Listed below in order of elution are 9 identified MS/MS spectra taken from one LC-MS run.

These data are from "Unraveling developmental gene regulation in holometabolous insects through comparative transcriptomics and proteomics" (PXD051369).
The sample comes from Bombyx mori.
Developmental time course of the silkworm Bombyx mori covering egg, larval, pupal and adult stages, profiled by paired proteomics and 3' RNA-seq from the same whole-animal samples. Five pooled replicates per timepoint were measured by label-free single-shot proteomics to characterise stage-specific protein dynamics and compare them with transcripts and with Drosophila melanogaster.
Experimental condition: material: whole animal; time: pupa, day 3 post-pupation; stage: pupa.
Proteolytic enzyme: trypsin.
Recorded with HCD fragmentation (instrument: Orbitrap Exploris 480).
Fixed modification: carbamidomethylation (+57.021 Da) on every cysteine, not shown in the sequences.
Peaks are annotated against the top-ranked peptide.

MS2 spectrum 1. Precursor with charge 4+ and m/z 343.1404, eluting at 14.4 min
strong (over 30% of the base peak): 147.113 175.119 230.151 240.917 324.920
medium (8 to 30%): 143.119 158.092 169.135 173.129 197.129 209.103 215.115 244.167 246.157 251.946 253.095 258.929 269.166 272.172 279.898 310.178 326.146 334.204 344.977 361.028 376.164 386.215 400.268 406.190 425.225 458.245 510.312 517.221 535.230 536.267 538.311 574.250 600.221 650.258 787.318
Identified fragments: y1 +R = 175.119; y2 +A = 246.157; y3 +C = 406.190; y4 +E = 535.230; y5 +D = 650.258; y6 +H = 787.318; y9²⁺ +CHD = 600.221; y1-NH3 = 158.092; y4-H2O = 517.221; a2 = 143.119
Possible peptides: {"VACHDHDECAR": "99%"}
Matched intensity: 23%
Protein match: Dumpy (692894, A0A8R2QU45)
Residues: 283-293

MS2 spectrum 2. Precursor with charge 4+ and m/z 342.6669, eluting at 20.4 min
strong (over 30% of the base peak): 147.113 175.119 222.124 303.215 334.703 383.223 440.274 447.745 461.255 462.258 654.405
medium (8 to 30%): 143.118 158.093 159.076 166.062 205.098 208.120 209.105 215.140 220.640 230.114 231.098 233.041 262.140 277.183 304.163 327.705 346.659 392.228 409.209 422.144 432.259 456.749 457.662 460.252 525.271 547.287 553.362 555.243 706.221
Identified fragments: y1 +R = 175.119; y2 +E = 304.163; y3 +K = 432.259; y4 +D = 547.287; y3-NH3²⁺ = 208.120; a2 = 158.093
Possible peptides: {"NAHVHFDDKER": "90%"}
Matched intensity: 19%

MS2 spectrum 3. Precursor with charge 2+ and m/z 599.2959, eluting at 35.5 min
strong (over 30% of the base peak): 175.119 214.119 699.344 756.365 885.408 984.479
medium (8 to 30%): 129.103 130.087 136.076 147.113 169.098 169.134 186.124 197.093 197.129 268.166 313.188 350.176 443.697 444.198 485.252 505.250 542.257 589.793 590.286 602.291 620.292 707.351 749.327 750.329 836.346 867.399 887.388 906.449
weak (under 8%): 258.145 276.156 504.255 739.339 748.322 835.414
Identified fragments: y1 +R = 175.119; y5 = 602.291; y6 +P = 699.344; y6²⁺ = 350.176; y7 +G = 756.365; y8 +E = 885.408; y9 +V = 984.479; b2 +VN = 214.119; b3 +V = 313.188; y7-NH3 = 739.339; y8-H2O = 867.399; b2-NH3 = 197.093; a2 = 186.124
Possible peptides: {"VNVEGPPSNER": "99%"}
Matched intensity: 58%

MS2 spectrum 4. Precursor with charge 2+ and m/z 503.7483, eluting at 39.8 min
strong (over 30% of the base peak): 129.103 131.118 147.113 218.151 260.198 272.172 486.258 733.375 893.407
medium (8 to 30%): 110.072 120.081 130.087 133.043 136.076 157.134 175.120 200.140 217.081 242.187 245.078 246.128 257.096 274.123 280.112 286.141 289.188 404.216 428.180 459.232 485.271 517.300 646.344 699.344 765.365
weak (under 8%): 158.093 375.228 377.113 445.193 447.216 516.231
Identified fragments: y1 +K = 147.113; y2 +A = 218.151; y3 +A = 289.188; y4 +D = 404.216; y5 +L = 517.300; y6 +E = 646.344; y7 +S = 733.375; y8 +C = 893.407; b2 +LC = 274.123; y1-H2O = 129.103; y1-NH3 = 130.087; y2-H2O = 200.140; a2 = 246.128; int. CSE = 377.113; int. SELD = 445.193; imm. C(cam) = 133.043
Possible peptides: {"LCSELDAAK": "99%"}
Matched intensity: 51%

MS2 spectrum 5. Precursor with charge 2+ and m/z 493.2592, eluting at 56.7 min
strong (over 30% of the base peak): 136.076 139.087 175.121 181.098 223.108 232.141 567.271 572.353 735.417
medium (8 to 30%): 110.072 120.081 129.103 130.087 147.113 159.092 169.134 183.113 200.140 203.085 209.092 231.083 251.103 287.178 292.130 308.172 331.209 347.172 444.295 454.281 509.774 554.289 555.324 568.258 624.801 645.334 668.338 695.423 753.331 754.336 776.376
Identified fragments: y1 +R = 175.121; y3 +GV = 331.209; y4 +L = 444.295; y5 +Q = 572.353; y6 +Y = 735.417; b2 +SY = 251.103; y5-NH3 = 555.324; a2 = 223.108; imm. Y = 136.076
Possible peptides: {"SYYQLGVR": "99%"}
Matched intensity: 38%
Protein match: Dipeptidase (A0A8R2HQQ5)
Residues: 175-182

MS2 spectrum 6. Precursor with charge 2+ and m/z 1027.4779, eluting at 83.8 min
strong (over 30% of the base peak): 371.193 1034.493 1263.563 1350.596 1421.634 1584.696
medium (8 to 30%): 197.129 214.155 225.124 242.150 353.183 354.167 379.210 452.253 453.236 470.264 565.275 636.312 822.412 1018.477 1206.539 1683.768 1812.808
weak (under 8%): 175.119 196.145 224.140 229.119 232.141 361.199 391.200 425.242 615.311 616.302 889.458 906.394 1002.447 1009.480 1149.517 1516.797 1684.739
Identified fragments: y1 +R = 175.119; y2 +G = 232.141; y3 +F = 379.210; y5 +GE = 565.275; y6 +A = 636.312; y8 +SV = 822.412; y10 +PD = 1034.493; y11 +D = 1149.517; y12 +G = 1206.539; y13 +G = 1263.563; y14 +S = 1350.596; y15 +A = 1421.634; y16 +Y = 1584.696; y17 +V = 1683.768; y18 +E = 1812.808; b2 +QL = 242.150; b3 +E = 371.193; b4 +V = 470.264; y3-H2O = 361.199; b2-H2O = 224.140; b2-NH3 = 225.124; b3-H2O = 353.183; b3-NH3 = 354.167; b4-H2O = 452.253; b4-NH3 = 453.236; b5-H2O = 615.311; b5-NH3 = 616.302; b10-H2O = 1002.447; a2 = 214.155; parent-H2O²⁺ = 1018.477; int. EV = 229.119
Possible peptides: {"QLEVYASGGDPDSVAGEFGR": "99%"}
Matched intensity: 91%
Protein match: Eukaryotic translation initiation factor 3 subunit L (A0A8R2APX9)
Residues: 212-231

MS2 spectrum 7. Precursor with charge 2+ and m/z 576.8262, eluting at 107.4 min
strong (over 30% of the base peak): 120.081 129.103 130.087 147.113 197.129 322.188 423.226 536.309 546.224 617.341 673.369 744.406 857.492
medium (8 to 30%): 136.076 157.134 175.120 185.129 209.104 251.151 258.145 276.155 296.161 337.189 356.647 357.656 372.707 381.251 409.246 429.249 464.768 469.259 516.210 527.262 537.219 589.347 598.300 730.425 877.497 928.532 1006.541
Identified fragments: y1 +K = 147.113; y2 +E = 276.155; y3 +F = 423.226; y4 +L = 536.309; y5 +H = 673.369; y5²⁺ = 337.189; y6 +A = 744.406; y6²⁺ = 372.707; y7 +L = 857.492; y7²⁺ = 429.249; y8 +A = 928.532; y8²⁺ = 464.768; b3 +[-17.0265]-QIA = 296.161; b4 +L = 409.246; b6 +AH = 617.341; b7 +L = 730.425; b8 +F = 877.497; b9 +E = 1006.541; y1-H2O = 129.103; y1-NH3 = 130.087; y2-H2O = 258.145; a2 = 197.129; a4 = 381.251; a6 = 589.347; int. IA-CO = 157.134; int. IA = 185.129; int. AH = 209.104; int. HL = 251.151; int. LAH = 322.188; int. AHLF = 469.259; int. HLFE = 527.262; imm. F = 120.081
Possible peptides: {"[-17.0265]-QIALAHLFEK": "99%"}
Matched intensity: 86%

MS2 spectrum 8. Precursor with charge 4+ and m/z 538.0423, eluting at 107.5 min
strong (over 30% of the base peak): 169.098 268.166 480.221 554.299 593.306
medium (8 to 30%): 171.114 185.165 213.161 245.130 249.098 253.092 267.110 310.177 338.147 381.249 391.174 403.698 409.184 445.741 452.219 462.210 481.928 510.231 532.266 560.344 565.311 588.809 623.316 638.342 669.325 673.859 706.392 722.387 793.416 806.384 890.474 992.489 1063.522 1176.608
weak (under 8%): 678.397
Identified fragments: y2 +YK = 310.177; y4 +PF = 554.299; y5 +D = 669.325; y6 +H = 806.384; y6²⁺ = 403.698; y8 +SV = 992.489; y9 +A = 1063.522; y9²⁺ = 532.266; y10 +L = 1176.608; y10²⁺ = 588.809; y11²⁺ +V = 638.342; y12²⁺ +A = 673.859; y13²⁺ +P = 722.387; y13³⁺ = 481.928; b2 +EH = 267.110; b3 +A = 338.147; b4 +A = 409.184; b5 +A = 480.221; b6 +L = 593.306; b7 +L = 706.392; b2-H2O = 249.098; b4-H2O = 391.174; b5-H2O = 462.210; a6 = 565.311; a7 = 678.397; int. PA = 169.098; int. AV = 171.114; int. VL-CO = 185.165; int. VL = 213.161; int. PF = 245.130; int. HD = 253.092; int. PAV = 268.166; int. LPAV = 381.249
Possible peptides: {"EHAAALLPAVLASVHDPFYK": "99%"}
Matched intensity: 91%
Protein match: TATA-binding protein interacting (TIP20) domain-containing protein (A0A8R2GDZ6)
Residues: 515-534

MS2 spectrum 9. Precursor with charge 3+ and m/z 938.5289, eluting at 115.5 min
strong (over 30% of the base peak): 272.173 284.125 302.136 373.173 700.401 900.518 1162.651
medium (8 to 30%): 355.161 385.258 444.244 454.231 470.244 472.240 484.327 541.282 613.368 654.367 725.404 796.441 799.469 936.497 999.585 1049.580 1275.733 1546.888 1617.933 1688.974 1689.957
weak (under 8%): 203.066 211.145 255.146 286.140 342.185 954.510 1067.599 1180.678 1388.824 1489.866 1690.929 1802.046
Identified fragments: y2 +PR = 272.173; y3 +L = 385.258; y4 +V = 484.327; y5 +E = 613.368; y6 +S = 700.401; y7 +V = 799.469; y8 +T = 900.518; y9 +V = 999.585; y10 +Y = 1162.651; y11 +L = 1275.733; y12 +L = 1388.824; y13 +T = 1489.866; y14 +G = 1546.888; y15 +A = 1617.933; y16 +A = 1688.974; y17 +L = 1802.046; b2 +DS = 203.066; b3 +V = 302.136; b4 +A = 373.173; b5 +V = 472.240; y2-NH3 = 255.146; b3-H2O = 284.125; b4-H2O = 355.161; b5-H2O = 454.231; a5 = 444.244; int. PI = 211.145; int. PIM = 342.185; int. PIMQ = 470.244; int. PIMQA = 541.282; int. PIMQAL = 654.367
Possible peptides: {"DSVAVPIMQALAAGTLLYVTVSEVLPR": "90%"}
Matched intensity: 88%
Protein match: Zinc/iron transporter (A0A8R2AKD4)
Residues: 240-266